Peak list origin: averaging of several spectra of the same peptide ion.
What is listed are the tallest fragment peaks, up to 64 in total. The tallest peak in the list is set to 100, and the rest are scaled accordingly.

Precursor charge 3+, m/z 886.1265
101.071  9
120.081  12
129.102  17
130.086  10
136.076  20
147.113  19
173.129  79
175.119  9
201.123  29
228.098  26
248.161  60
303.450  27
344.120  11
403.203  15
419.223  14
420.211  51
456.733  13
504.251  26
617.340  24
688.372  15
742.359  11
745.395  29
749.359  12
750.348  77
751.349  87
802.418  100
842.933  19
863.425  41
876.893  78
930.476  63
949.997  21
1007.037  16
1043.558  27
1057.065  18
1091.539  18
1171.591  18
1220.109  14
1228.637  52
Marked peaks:
  175.119 y1
  403.203 y4
  504.251 y5
  617.340 y6
  688.372 y7
  745.395 y8
  802.418 y9
  930.476 y10
  1043.558 y11
  842.933 y17++
  949.997 y19++
  1057.065 y21++
  1171.591 y23++
  1228.637 y24++
  201.123 b2
  456.733 y10-H2O++
  1220.109 y24-NH3++
  742.359 b14-NH3++
  173.129 a2
  344.120 internal-NND
  101.071 immonium Q
Proposed sequence: TVNNDTLTIREGDALLQGGALTGNGR
Estimated probability: 99%
Could also be: none close
Mods: none | Formula: C109H186N36O41 | Explained intensity: 51% | Stretches of unproven order: T1-V2, N4-D5, T6-L7, T8-I9, R10-L15, G23-G25

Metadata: The biological material was derived from Escherichia coli. Precursor fragmentation: HCD.